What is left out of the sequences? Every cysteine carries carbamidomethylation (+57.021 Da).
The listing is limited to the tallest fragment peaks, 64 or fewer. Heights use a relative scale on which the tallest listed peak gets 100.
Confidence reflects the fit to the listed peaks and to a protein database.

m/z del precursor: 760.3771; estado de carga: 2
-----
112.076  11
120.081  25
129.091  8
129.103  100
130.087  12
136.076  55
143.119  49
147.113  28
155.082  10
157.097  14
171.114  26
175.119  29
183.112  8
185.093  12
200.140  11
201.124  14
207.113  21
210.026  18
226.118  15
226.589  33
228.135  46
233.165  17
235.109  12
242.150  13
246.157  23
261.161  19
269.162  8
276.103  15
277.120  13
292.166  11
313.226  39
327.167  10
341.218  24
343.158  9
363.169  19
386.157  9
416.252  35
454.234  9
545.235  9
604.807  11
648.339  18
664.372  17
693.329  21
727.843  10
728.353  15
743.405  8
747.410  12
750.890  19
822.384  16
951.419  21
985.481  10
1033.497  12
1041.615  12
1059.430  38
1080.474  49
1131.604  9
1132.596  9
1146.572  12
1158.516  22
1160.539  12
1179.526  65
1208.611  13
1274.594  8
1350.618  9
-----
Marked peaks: 1179.526 [y10]; 143.119 [a2]; 1080.474 [y9]; 228.135 [b3]; 313.226 [a4]; 175.119 [y1]; 171.114 [b2]; 120.081 [imm(F)]; 341.218 [b4]; 246.157 [y2]; 693.329 [y6]; 951.419 [y8]; 822.384 [y7]; 242.150 [AGI internal]; 200.140 [a3]; 1274.594 [b12]
Best match: VAGIVEEEGNEFAR
Confidence: 0.99
Mass error: +5.4 ppm; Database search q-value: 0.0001

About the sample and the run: The material is from Arabidopsis thaliana. The sample: strain: Col-0; genotype: wild type; treatment: 15N metabolic labelling. The digest was prepared with trypsin. Spectra from Orbitrap Exploris 240, fragmentation method HCD.